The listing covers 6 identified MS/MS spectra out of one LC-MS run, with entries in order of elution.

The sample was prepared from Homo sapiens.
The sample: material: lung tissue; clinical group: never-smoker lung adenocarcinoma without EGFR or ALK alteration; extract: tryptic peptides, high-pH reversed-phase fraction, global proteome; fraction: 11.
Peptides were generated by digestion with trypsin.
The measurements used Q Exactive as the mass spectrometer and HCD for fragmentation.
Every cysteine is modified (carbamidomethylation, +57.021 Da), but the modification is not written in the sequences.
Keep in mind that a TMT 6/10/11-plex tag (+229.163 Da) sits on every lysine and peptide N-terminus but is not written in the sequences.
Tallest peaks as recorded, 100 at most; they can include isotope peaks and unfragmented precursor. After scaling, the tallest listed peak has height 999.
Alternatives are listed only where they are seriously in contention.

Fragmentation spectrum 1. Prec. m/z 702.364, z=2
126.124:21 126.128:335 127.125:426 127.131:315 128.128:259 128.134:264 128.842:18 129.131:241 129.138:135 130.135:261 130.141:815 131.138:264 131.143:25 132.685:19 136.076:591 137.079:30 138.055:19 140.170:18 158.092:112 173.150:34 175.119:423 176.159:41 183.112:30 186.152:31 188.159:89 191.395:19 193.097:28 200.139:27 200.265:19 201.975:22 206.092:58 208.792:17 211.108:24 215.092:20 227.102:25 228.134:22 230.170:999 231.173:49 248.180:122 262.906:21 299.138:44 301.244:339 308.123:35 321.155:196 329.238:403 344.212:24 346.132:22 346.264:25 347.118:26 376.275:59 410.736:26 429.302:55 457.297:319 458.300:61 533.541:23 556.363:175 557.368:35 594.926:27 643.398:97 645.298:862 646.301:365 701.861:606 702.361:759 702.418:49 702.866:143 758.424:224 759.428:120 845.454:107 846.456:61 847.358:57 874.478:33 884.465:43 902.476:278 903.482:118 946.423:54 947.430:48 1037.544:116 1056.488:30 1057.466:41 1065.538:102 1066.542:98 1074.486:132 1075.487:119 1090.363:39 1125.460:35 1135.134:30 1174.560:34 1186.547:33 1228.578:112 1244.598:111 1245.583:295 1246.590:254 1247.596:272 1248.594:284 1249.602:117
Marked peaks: [(175.119, "y1 +R"), (645.298, "y5"), (847.358, "y7 +SD"), (946.423, "y8 +V"), (1074.486, "y9 +Q"), (329.238, "b1 +V"), (457.297, "b2 +Q"), (556.363, "b3 +V"), (643.398, "b4 +S"), (758.424, "b5 +D"), (845.454, "b6 +S"), (902.476, "b7 +G"), (1065.538, "b8 +Y"), (158.092, "y1-NH3"), (321.155, "y2-NH3"), (1057.466, "y9-NH3"), (884.465, "b7-H2O"), (301.244, "a1"), (429.302, "a2"), (874.478, "a7"), (1037.544, "a8"), (701.861, "parent^2+"), (200.139, "int QV-CO"), (228.134, "int QV"), (308.123, "int SGY"), (347.118, "int SDSG"), (136.076, "Y immonium"), (230.170, "cleaved tag"), (126.124, "reporter"), (126.128, "reporter"), (127.125, "reporter"), (127.131, "reporter"), (128.128, "reporter"), (128.134, "reporter"), (129.131, "reporter"), (129.138, "reporter"), (130.135, "reporter"), (130.141, "reporter"), (131.138, "reporter"), (131.143, "reporter"), (137.079, "Y immonium iso1"), (231.173, "cleaved tag iso1"), (458.300, "b2 iso1"), (557.368, "b3 iso1"), (646.301, "y5 iso1"), (702.361, "parent^2+ iso1"), (702.866, "parent^2+ iso2"), (759.428, "b5 iso1"), (846.456, "b6 iso1"), (903.482, "b7 iso1"), (947.430, "y8 iso1"), (1066.542, "b8 iso1"), (1075.487, "y9 iso1")]
Top candidate: VQVSDSGYYR at M+1, 0.99
Share of listed intensity explained: 82%
Protein match: Matrix-remodeling-associated protein 5 (MXRA5, Q9NR99)
Protein's organism: Homo sapiens
Order taken from the database: none

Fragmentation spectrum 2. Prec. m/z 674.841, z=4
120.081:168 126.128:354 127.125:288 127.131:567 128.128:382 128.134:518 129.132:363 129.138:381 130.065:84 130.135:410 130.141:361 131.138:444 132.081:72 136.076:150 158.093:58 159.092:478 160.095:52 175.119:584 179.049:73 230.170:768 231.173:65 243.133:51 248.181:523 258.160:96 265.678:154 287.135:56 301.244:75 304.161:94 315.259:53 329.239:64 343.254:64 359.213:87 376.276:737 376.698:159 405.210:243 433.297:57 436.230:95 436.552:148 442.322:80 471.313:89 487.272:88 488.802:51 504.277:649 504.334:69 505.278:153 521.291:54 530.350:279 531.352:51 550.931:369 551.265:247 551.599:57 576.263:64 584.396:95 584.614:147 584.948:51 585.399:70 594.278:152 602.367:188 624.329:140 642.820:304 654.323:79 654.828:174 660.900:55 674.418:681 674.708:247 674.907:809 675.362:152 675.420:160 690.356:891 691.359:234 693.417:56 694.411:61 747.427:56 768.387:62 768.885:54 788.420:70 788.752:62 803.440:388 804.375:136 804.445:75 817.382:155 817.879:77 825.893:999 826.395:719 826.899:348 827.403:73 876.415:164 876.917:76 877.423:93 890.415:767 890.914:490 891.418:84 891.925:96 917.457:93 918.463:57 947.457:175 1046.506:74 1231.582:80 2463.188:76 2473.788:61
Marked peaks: [(175.119, "y1 +R"), (304.161, "y2 +E"), (405.210, "y3 +T"), (504.277, "y4 +V"), (690.356, "y5 +W"), (803.440, "y6 +L"), (359.213, "b1 +E"), (487.272, "b2 +Q"), (624.329, "b3 +H"), (376.698, "b4^2+ +Q"), (654.323, "b8^2+"), (436.552, "b8^3+"), (768.387, "b10^2+ +VE"), (825.893, "b11^2+ +D"), (550.931, "b11^3+"), (890.415, "b12^2+ +E"), (158.093, "y1-NH3"), (287.135, "y2-NH3"), (817.382, "b11-NH3^2+"), (243.133, "int EI"), (120.081, "F immonium"), (159.092, "W immonium"), (230.170, "cleaved tag"), (126.128, "reporter"), (127.125, "reporter"), (127.131, "reporter"), (128.128, "reporter"), (128.134, "reporter"), (129.132, "reporter"), (129.138, "reporter"), (130.135, "reporter"), (130.141, "reporter"), (131.138, "reporter"), (160.095, "W immonium iso1"), (231.173, "cleaved tag iso1"), (505.278, "y4 iso1"), (551.265, "b11^3+ iso1"), (551.599, "b11^3+ iso2"), (654.828, "b8^2+ iso1"), (691.359, "y5 iso1"), (768.885, "b10^2+ iso1"), (804.445, "y6 iso1"), (817.879, "b11-NH3^2+ iso1"), (826.395, "b11^2+ iso1"), (826.899, "b11^2+ iso2"), (827.403, "b11^2+ iso3"), (890.914, "b12^2+ iso1"), (891.418, "b12^2+ iso2"), (891.925, "b12^2+ iso3")]
Top candidate: EQHQFHRDVEDEILWVTER at M+1, 0.99
Share of listed intensity explained: 66%
Protein match: Spectrin beta chain, non-erythrocytic 2 (SPTBN2, O15020)
Protein's organism: Homo sapiens
Order taken from the database: F5-D8, V9-E10

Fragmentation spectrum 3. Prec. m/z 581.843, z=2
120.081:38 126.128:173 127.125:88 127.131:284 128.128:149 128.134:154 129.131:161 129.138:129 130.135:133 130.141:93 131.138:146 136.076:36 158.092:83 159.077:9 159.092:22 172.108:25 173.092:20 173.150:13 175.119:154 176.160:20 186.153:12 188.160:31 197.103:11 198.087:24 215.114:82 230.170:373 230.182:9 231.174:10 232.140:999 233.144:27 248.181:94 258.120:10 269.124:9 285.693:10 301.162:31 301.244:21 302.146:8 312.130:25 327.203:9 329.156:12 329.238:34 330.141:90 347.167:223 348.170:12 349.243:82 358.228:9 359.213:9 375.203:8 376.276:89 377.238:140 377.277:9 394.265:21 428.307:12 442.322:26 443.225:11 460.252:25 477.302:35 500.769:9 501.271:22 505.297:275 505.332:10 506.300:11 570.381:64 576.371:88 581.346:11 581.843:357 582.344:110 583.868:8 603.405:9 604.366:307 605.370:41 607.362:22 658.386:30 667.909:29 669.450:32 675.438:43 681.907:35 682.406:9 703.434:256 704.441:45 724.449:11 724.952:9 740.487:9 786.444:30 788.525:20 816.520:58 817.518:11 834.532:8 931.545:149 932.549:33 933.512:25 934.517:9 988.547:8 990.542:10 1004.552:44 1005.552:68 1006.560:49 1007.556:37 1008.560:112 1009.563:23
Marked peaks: [(175.119, "y1 +R"), (232.140, "y2 +G"), (347.167, "y3 +N[Deamidated]"), (460.252, "y4 +I"), (658.386, "y6 +VV"), (786.444, "y7 +Q"), (377.238, "b1 +F"), (505.297, "b2 +Q"), (604.366, "b3 +V"), (703.434, "b4 +V"), (816.520, "b5 +I"), (931.545, "b6 +N[Deamidated]"), (158.092, "y1-NH3"), (215.114, "y2-NH3"), (329.156, "y3-H2O"), (330.141, "y3-NH3"), (443.225, "y4-NH3"), (349.243, "a1"), (477.302, "a2"), (576.371, "a3"), (675.438, "a4"), (788.525, "a5"), (581.843, "parent^2+"), (327.203, "int QVV"), (120.081, "F immonium"), (230.170, "cleaved tag"), (126.128, "reporter"), (127.125, "reporter"), (127.131, "reporter"), (128.128, "reporter"), (128.134, "reporter"), (129.131, "reporter"), (129.138, "reporter"), (130.135, "reporter"), (130.141, "reporter"), (131.138, "reporter"), (231.174, "cleaved tag iso1"), (233.144, "y2 iso1"), (348.170, "y3 iso1"), (506.300, "b2 iso1"), (582.344, "parent^2+ iso1"), (605.370, "b3 iso1"), (704.441, "b4 iso1"), (817.518, "b5 iso1"), (932.549, "b6 iso1")]
Top candidate: FQVVIN[Deamidated]GR, 0.99
Share of listed intensity explained: 81%
Protein match: Double-stranded RNA-specific adenosine deaminase (ADAR, P55265)
Protein's organism: Homo sapiens
Order taken from the database: none

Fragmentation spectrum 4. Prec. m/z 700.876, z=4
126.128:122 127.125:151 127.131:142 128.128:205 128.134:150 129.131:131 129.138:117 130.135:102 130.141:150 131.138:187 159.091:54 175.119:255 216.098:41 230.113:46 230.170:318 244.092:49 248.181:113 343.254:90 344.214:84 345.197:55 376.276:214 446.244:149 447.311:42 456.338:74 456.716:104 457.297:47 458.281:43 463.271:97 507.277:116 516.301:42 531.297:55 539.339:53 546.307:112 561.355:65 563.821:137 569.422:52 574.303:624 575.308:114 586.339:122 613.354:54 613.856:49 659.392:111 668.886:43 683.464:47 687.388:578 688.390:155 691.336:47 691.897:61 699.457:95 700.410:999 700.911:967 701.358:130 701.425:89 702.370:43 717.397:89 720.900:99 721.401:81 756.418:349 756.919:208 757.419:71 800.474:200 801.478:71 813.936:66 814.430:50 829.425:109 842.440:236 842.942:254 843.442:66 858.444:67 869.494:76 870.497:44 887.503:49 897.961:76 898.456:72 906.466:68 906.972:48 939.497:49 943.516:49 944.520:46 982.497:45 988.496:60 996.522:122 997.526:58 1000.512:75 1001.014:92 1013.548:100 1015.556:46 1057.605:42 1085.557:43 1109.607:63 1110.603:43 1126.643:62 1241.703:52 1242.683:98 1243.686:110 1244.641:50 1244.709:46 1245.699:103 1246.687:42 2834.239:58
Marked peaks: [(175.119, "y1 +R"), (516.301, "y4 +GQR"), (1013.548, "y9"), (507.277, "y9^2+"), (1126.643, "y10 +I"), (563.821, "y10^2+"), (613.354, "y11^2+ +V"), (720.900, "y13^2+ +SQ"), (756.418, "y14^2+ +A"), (813.936, "y15^2+ +D"), (842.440, "y16^2+ +G"), (906.466, "y17^2+ +Q"), (1000.512, "y19^2+ +ST"), (446.244, "b2 +SE"), (574.303, "b3 +Q"), (687.388, "b4 +L"), (800.474, "b5 +L"), (887.503, "b6 +S"), (939.497, "y8-NH3"), (996.522, "y9-NH3"), (1109.607, "y10-NH3"), (897.961, "y17-NH3^2+"), (869.494, "b6-H2O"), (546.307, "a3"), (659.392, "a4"), (216.098, "int SQ"), (230.113, "int TQ"), (244.092, "int GDA"), (230.170, "cleaved tag"), (126.128, "reporter"), (127.125, "reporter"), (127.131, "reporter"), (128.128, "reporter"), (128.134, "reporter"), (129.131, "reporter"), (129.138, "reporter"), (130.135, "reporter"), (130.141, "reporter"), (131.138, "reporter"), (575.308, "b3 iso1"), (613.856, "y11^2+ iso1"), (688.390, "b4 iso1"), (721.401, "y13^2+ iso1"), (756.919, "y14^2+ iso1"), (757.419, "y14^2+ iso2"), (801.478, "b5 iso1"), (842.942, "y16^2+ iso1"), (843.442, "y16^2+ iso2"), (870.497, "b6-H2O iso1"), (898.456, "y17-NH3^2+ iso1"), (906.972, "y17^2+ iso1"), (997.526, "y9-NH3 iso1"), (1001.014, "y19^2+ iso1"), (1110.603, "y10-NH3 iso1")]
Top candidate: SEQLLSTQGDASQVIGPLTEGQRR at M+1, 0.99
Share of listed intensity explained: 59%
Protein match: Conserved oligomeric Golgi complex subunit 5 (COG5, Q9UP83)
Protein's organism: Homo sapiens
Order taken from the database: S1-E2, S12-Q13, G16-E20, G21-R23

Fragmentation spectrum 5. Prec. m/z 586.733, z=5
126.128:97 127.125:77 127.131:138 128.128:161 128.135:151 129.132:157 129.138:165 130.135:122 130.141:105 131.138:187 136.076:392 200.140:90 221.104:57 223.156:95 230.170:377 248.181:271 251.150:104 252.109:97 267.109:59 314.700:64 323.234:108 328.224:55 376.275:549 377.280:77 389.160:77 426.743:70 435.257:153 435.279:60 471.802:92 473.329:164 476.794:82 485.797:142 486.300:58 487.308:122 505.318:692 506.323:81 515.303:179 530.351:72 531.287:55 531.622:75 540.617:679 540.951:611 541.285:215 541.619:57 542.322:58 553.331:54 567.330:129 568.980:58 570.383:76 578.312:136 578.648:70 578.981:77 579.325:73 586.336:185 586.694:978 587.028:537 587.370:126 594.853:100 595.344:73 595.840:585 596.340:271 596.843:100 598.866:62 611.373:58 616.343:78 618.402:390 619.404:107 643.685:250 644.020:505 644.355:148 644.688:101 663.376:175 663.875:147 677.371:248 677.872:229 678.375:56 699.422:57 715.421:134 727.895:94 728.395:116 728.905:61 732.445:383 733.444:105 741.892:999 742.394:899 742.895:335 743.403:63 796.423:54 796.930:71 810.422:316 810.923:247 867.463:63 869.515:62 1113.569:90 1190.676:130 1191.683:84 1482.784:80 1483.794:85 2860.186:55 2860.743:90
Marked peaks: [(376.275, "y1 +K"), (505.318, "y2 +E"), (618.402, "y3 +L"), (732.445, "y4 +N"), (435.257, "y5^2+ +H"), (542.322, "y7^2+ +TL"), (598.866, "y8^2+ +L"), (314.700, "b3^2+ +REI"), (485.797, "b6^2+ +LQT"), (567.330, "b7^2+ +Y"), (1190.676, "b8 +G"), (595.840, "b8^2+"), (677.371, "b9^2+ +Y"), (1482.784, "b10 +E"), (741.892, "b10^2+"), (810.422, "b11^2+ +H"), (540.617, "b11^3+"), (578.312, "b12^3+ +I"), (487.308, "y2-H2O"), (715.421, "y4-NH3"), (426.743, "y5-NH3^2+"), (611.373, "b3-NH3"), (476.794, "b6-H2O^2+"), (223.156, "int HI-CO"), (251.150, "int HI"), (252.109, "int HN"), (267.109, "int EH"), (328.224, "int ILT"), (136.076, "Y immonium"), (230.170, "cleaved tag"), (126.128, "reporter"), (127.125, "reporter"), (127.131, "reporter"), (128.128, "reporter"), (128.135, "reporter"), (129.132, "reporter"), (129.138, "reporter"), (130.135, "reporter"), (130.141, "reporter"), (131.138, "reporter"), (377.280, "y1 iso1"), (486.300, "b6^2+ iso1"), (506.323, "y2 iso1"), (540.951, "b11^3+ iso1"), (541.285, "b11^3+ iso2"), (541.619, "b11^3+ iso3"), (578.648, "b12^3+ iso1"), (578.981, "b12^3+ iso2"), (596.340, "b8^2+ iso1"), (596.843, "b8^2+ iso2"), (619.404, "y3 iso1"), (677.872, "b9^2+ iso1"), (678.375, "b9^2+ iso2"), (733.444, "y4 iso1"), (742.394, "b10^2+ iso1"), (742.895, "b10^2+ iso2"), (743.403, "b10^2+ iso3"), (810.923, "b11^2+ iso1"), (1191.683, "b8 iso1"), (1483.794, "b10 iso1")]
Top candidate: REILQTYGYEHILTLHNLEK at M+1, 0.99
Share of listed intensity explained: 69%
Protein match: Vacuolar protein sorting-associated protein 33A (VPS33A, Q96AX1)
Protein's organism: Homo sapiens
Order taken from the database: R1-I3, L4-T6, T14-L15

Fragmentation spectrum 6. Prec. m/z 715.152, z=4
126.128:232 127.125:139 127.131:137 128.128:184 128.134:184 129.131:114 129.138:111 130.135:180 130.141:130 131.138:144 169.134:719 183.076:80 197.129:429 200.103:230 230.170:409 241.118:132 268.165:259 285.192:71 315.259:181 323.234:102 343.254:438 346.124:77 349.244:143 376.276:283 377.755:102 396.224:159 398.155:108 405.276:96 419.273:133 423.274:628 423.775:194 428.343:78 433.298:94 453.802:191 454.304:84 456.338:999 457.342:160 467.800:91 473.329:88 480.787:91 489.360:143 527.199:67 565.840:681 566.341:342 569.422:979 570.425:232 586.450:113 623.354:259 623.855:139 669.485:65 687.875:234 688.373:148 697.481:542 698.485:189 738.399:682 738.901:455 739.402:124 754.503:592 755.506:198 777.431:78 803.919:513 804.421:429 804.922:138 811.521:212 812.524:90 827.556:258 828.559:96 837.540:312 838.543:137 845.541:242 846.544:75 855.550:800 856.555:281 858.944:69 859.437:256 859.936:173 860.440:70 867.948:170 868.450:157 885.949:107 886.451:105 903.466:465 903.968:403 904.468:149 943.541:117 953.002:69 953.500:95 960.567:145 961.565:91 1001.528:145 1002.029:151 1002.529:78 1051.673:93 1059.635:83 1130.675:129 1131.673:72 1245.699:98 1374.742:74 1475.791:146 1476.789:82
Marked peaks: [(376.276, "y1 +K"), (489.360, "y2 +L"), (323.234, "y3^2+ +R"), (845.541, "y5 +AE"), (423.274, "y5^2+"), (960.567, "y6 +D"), (480.787, "y6^2+"), (1059.635, "y7 +V"), (1130.675, "y8 +A"), (565.840, "y8^2+"), (1245.699, "y9 +D"), (623.354, "y9^2+"), (1374.742, "y10 +E"), (687.875, "y10^2+"), (1475.791, "y11 +T"), (738.399, "y11^2+"), (803.919, "y12^2+ +M"), (867.948, "y13^2+ +Q"), (903.466, "y14^2+ +A"), (953.002, "y15^2+ +V"), (1001.528, "y16^2+ +P"), (343.254, "b1 +I"), (456.338, "b2 +L"), (569.422, "b3 +L"), (697.481, "b4 +Q"), (754.503, "b5 +G"), (855.550, "b6 +T"), (1051.673, "b8 +PV"), (943.541, "y6-NH3"), (858.944, "y13-H2O^2+"), (859.437, "y13-NH3^2+"), (837.540, "b6-H2O"), (315.259, "a1"), (428.343, "a2"), (669.485, "a4"), (827.556, "a6"), (169.134, "int PV-CO"), (197.129, "int PV"), (200.103, "int AQ"), (268.165, "int PVA"), (346.124, "int TED"), (396.224, "int PVAQ"), (230.170, "cleaved tag"), (126.128, "reporter"), (127.125, "reporter"), (127.131, "reporter"), (128.128, "reporter"), (128.134, "reporter"), (129.131, "reporter"), (129.138, "reporter"), (130.135, "reporter"), (130.141, "reporter"), (131.138, "reporter"), (423.775, "y5^2+ iso1"), (457.342, "b2 iso1"), (566.341, "y8^2+ iso1"), (570.425, "b3 iso1"), (623.855, "y9^2+ iso1"), (688.373, "y10^2+ iso1"), (698.485, "b4 iso1"), (738.901, "y11^2+ iso1"), (739.402, "y11^2+ iso2"), (755.506, "b5 iso1"), (804.421, "y12^2+ iso1"), (804.922, "y12^2+ iso2"), (828.559, "a6 iso1"), (838.543, "b6-H2O iso1"), (846.544, "y5 iso1"), (856.555, "b6 iso1"), (859.936, "y13-NH3^2+ iso1"), (860.440, "y13-NH3^2+ iso2"), (868.450, "y13^2+ iso1"), (903.968, "y14^2+ iso1"), (904.468, "y14^2+ iso2"), (953.500, "y15^2+ iso1"), (961.565, "y6 iso1"), (1002.029, "y16^2+ iso1"), (1002.529, "y16^2+ iso2"), (1131.673, "y8 iso1"), (1476.789, "y11 iso1")]
Top candidate: ILLQGTPVAQMTEDAVDAERLK at M+1, 0.99
Share of listed intensity explained: 90%
Protein match: Complement C3 (C3, P01024)
Protein's organism: Homo sapiens
Order taken from the database: A18-E19